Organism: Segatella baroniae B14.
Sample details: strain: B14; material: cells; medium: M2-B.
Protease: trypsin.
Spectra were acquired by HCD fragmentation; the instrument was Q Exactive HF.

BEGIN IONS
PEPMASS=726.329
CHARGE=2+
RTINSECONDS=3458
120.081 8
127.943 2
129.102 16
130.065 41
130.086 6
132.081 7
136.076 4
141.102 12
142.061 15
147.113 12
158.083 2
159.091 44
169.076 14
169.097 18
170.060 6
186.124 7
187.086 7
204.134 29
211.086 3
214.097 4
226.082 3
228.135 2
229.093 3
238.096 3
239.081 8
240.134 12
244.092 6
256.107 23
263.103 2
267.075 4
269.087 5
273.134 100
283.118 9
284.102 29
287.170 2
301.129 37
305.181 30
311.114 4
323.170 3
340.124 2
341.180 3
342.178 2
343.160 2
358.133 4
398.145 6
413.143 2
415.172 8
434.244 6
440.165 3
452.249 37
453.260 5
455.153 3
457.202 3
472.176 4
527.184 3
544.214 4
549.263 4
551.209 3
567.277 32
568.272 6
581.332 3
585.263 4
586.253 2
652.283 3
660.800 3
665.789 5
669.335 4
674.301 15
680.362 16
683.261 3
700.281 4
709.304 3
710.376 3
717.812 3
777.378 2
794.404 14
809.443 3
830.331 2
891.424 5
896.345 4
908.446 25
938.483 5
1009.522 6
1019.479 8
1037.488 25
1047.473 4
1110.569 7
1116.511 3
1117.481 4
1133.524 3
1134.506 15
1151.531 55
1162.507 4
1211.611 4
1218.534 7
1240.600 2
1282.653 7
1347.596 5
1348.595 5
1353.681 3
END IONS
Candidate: NWNENNLDFTGK
P(correct): 99%
Mods: none
Monoisotopic mass: 1450.6477 Da
Backbone bonds with an ion: 10 of 11
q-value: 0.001
Source protein: Putative lipoprotein (PBR_1964, D8DWD4)
Organism: Segatella baroniae
Precursor neutral mass: 1450.643 Da
Ions assigned:
- F immonium, 120.081
- y(1)-H2O+, 129.102
- y(1)-NH3+, 130.086
- y(1)+, 147.113
- W immonium, 159.091
- y(2)-H2O+, 186.124
- y(2)+, 204.134
- NE-H2O internal, 226.082
- NL internal, 228.135
- NN internal, 229.093
- NE internal, 244.092
- DF internal, 263.103
- a(2)+, 273.134
- b(2)-H2O+, 283.118
- b(2)-NH3+, 284.102
- y(3)-H2O+, 287.170
- b(2)+, 301.129
- y(3)+, 305.181
- NEN-H2O internal, 340.124
- NNL internal, 342.178
- NLD internal, 343.160
- NEN internal, 358.133
- b(3)-NH3+, 398.145
- b(3)+, 415.172
- y(4)-H2O+, 434.244
- y(4)+, 452.249
- NNLD internal, 457.202
- NENN internal, 472.176
- b(4)-NH3+, 527.184
- b(4)+, 544.214
- y(5)-H2O+, 549.263
- y(5)+, 567.277
- y(11)-NH3++, 660.800
- y(6)+, 680.362
- parent-NH3++, 717.812
- y(7)-NH3+, 777.378
- y(7)+, 794.404
- y(8)-NH3+, 891.424
- y(8)+, 908.446
- y(9)-H2O+, 1019.479
- y(9)+, 1037.488
- y(10)-H2O+, 1133.524
- y(10)-NH3+, 1134.506
- y(10)+, 1151.531